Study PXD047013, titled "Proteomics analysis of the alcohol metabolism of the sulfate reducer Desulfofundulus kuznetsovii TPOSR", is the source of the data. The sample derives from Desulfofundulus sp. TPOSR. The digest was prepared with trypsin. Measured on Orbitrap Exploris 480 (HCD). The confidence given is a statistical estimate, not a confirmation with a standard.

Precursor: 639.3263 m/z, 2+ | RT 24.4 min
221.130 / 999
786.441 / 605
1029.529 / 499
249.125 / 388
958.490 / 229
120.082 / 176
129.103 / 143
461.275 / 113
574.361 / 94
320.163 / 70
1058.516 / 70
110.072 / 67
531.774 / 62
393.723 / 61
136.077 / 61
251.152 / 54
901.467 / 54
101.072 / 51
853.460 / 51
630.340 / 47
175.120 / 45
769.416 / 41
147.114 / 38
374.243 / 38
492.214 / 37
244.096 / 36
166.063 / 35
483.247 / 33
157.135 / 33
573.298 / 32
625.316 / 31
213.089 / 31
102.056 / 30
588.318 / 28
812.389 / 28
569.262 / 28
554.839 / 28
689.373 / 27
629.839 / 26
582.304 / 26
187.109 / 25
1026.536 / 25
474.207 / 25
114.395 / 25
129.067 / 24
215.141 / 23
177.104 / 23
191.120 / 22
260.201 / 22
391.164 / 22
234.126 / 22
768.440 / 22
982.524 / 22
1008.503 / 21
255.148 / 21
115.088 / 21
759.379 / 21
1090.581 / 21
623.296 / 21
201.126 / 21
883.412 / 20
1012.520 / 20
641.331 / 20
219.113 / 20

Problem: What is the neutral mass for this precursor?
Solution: First m/z − 1.00728, then × 2: 1276.638 Da.

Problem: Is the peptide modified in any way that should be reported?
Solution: No.

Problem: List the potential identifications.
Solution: TFAGDPDISNLK
Probability correct: 0.99

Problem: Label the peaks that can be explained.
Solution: int AG-CO 101.072, immonium F 120.082, int AG 129.067, y1-H2O 129.103, y1 147.114, int FA-CO 191.120, int IS 201.126, int DP 213.089, int FA 219.113, a2 221.130, int AGD 244.096, b2 249.125, y2 260.201, b3 320.163, y3 374.243, int FAGD 391.164, y7²⁺ 393.723, y4 461.275, b5-H2O 474.207, b5 492.214, y5 574.361, y7-H2O 768.440, y7-NH3 769.416, y7 786.441, y8 901.467, y9 958.490, y10 1029.529